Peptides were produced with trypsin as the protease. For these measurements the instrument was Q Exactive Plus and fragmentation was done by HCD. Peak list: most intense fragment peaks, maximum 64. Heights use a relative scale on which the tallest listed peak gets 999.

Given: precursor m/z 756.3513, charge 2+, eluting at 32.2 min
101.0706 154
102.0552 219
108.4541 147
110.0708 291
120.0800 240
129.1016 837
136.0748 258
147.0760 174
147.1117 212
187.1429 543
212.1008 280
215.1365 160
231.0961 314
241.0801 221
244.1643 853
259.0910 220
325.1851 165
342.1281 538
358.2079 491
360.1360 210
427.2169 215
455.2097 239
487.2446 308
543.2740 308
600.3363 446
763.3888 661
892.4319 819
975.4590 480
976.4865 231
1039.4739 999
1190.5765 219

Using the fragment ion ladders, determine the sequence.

The neutral mass calculated from the precursor m/z 756.3513 and charge 2+ is 1510.688 Da.

y ladder, read from the C-terminal end, beginning with water plus a proton (19.018):
y1 147.1117: +128.0939 = K
y2 244.1643: +97.0526 = P
y3 358.2079: +114.0436 = N
y4 487.2446: +129.0367 = E
y5 600.3363: +113.0917 = L/I
y6 763.3888: +163.0525 = Y
y7 892.4319: +129.0431 = E
y8 1039.4739: +147.0420 = M(+15.99)
Spacing between the final y ion and MH+: 472.22 = a gap that this step does not resolve

With a proton (1.007) as the starting point, the b ladder from the N-terminus reads:
b2 259.0910: +258.0837 = a mass that would fit E + E
b3 360.1360: +101.0450 = T

Across the two ladders, b 360.1360 to the complement of y 1039.4739: 113.09 = L/I

Together the steps give [gap 258.0837]TLM[+15.9949]EYLENPK, with each open stretch written as its mass. Read L as L or I.

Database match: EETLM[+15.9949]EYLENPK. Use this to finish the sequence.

Gap 258.0837 -> EE (258.085)
The whole peptide comes to 1510.686 Da, against 1510.688 measured.

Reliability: near certain, 99%
Assigned peaks:
  147.1117 y1 +K
  244.1643 y2 +P
  358.2079 y3 +N
  487.2446 y4 +E
  600.3363 y5 +L
  763.3888 y6 +Y
  892.4319 y7 +E
  1039.4739 y8 +M[+15.9949]
  259.0910 b2 +EE
  360.1360 b3 +T
  129.1016 y1-H2O
  241.0801 b2-H2O
  342.1281 b3-H2O
  455.2097 b4-H2O
  102.0552 a1
  231.0961 a2
  187.1429 internal TL-CO
  212.1008 internal NP
  215.1365 internal TL
  136.0748 immonium Y